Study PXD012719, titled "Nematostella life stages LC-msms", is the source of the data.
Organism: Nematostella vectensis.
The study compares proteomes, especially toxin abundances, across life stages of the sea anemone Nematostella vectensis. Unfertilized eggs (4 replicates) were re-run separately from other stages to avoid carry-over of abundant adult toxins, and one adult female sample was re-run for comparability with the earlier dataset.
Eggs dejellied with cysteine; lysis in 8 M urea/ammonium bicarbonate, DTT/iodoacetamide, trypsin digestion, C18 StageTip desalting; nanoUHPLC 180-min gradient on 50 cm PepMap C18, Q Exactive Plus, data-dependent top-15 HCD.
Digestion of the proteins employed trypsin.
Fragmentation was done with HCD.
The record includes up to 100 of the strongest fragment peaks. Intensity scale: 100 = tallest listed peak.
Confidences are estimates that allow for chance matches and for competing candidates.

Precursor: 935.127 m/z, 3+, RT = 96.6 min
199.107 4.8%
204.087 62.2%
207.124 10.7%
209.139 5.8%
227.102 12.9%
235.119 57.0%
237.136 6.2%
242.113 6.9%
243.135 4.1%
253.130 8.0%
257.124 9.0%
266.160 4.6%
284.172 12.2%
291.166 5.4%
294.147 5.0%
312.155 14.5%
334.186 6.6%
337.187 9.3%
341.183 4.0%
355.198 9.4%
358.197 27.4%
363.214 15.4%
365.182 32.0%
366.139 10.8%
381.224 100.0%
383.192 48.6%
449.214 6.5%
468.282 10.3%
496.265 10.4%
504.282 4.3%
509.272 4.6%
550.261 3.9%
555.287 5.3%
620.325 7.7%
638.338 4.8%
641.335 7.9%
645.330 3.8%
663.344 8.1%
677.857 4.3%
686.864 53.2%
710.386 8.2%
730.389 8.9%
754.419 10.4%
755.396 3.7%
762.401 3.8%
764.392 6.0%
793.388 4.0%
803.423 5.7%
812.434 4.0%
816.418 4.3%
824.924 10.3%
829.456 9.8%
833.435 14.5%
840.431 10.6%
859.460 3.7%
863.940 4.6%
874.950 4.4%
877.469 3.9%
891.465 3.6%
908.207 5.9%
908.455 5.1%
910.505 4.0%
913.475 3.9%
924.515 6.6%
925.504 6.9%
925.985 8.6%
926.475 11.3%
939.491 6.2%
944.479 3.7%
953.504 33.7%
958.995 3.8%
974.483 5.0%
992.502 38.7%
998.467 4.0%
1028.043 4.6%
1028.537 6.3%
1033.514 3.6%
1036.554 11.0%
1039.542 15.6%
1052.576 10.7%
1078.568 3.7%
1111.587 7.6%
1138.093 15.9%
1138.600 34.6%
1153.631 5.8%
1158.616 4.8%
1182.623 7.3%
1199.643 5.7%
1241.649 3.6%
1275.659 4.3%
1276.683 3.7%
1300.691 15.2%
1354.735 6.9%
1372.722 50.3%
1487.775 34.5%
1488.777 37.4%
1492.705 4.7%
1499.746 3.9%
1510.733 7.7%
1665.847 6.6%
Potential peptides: {"GTTVSVN[Glycan:HexNAc2Hex2]ITFVPHVTLDSGK isolated at M+1": 0.90}
Chemical formula: C120H196N26O50 | Monoisotopic mass: 2801.3594 Da | Share of listed intensity explained: 21% | Neutral mass: 2802.359 Da (M+1 peak)
Fragment assignments:
HexNAc oxonium	204.087
b(3)-H2O	242.113
y(3)	291.166
b(4)-H2O	341.183
HexHexNAc oxonium	366.139
y(6)	620.325
b(8)-NH3	755.396
b(18)-H2O++	925.985
b(18)-NH3++	926.475
y(9)	953.504
Y0++	1036.554
y(10)	1052.576
Y1++	1138.093
Y1++ isotope	1138.600
y(11)-NH3	1182.623
y(11)	1199.643
y(12)	1300.691